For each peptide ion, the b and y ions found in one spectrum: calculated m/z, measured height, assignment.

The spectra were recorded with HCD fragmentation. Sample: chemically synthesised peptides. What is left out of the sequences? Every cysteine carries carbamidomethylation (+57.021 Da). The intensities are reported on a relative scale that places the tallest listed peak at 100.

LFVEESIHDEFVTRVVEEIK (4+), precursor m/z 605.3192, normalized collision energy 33
    1030.021(39) y17 2+
    965.499(41) y16 2+
    901.460(38) b15 2+
    900.978(44) y15 2+
    857.462(19) y14 2+
    851.925(13) b14 2+
    800.920(90) y13 2+
    769.062(20) y19 3+
    732.391(33) y12 2+
    720.360(100) b18 3+
    720.039(62) y18 3+
    687.016(36) y17 3+
    674.877(13) y11 2+
    644.002(28) y16 3+
    610.356(5) y10 2+
    600.988(9) y15 3+
    571.977(5) y14 3+
    568.286(4) b14 3+
    534.282(17) y13 3+
    518.282(11) y4
    389.239(4) y3
    261.160(78) b2
    260.197(53) y2
    147.113(61) y1

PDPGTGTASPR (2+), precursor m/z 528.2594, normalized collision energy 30
    958.459(7) y10
    843.432(46) y9
    746.379(12) y8
    689.358(6) y7
    588.310(11) y6
    531.289(3) y5
    479.733(7) y10 2+
    430.241(2) y4
    422.220(100) y9 2+
    359.204(2) y3
    272.172(2) y2
    213.087(26) b2
    175.119(1) y1

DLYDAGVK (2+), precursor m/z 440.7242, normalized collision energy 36
    765.414(1) y7
    652.330(63) y6
    489.267(52) y5
    392.182(1) b3
    374.240(100) y4
    326.669(1) y6 2+
    303.203(40) y3
    246.181(26) y2
    229.118(14) b2
    147.113(60) y1

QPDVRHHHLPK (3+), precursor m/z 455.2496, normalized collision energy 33
    631.367(3) y5
    618.341(5) y10 2+
    609.318(5) b10 2+
    569.815(4) y9 2+
    512.302(15) y8 2+
    494.309(4) y4
    462.767(4) y7 2+
    440.214(2) b4
    384.717(2) y6 2+
    357.250(10) y3
    316.187(11) y5 2+
    247.658(3) y4 2+
    244.166(100) y2
    147.113(27) y1

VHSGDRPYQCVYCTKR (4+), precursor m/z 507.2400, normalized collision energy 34
    986.455(13) y7
    895.409(7) y14 2+
    851.893(4) y13 2+
    826.424(16) y6
    823.382(4) y12 2+
    727.356(100) y5
    650.299(4) b11 2+
    642.961(11) y15 3+
    600.764(35) b10 2+
    597.275(27) y14 3+
    568.264(5) y13 3+
    564.292(82) y4
    549.257(8) y12 3+
    520.749(23) b9 2+
    496.215(4) b5
    456.720(9) b8 2+
    404.262(33) y3
    364.181(18) y5 2+
    324.167(4) b3
    303.214(10) y2
    282.650(6) y4 2+
    237.135(64) b2
    175.119(39) y1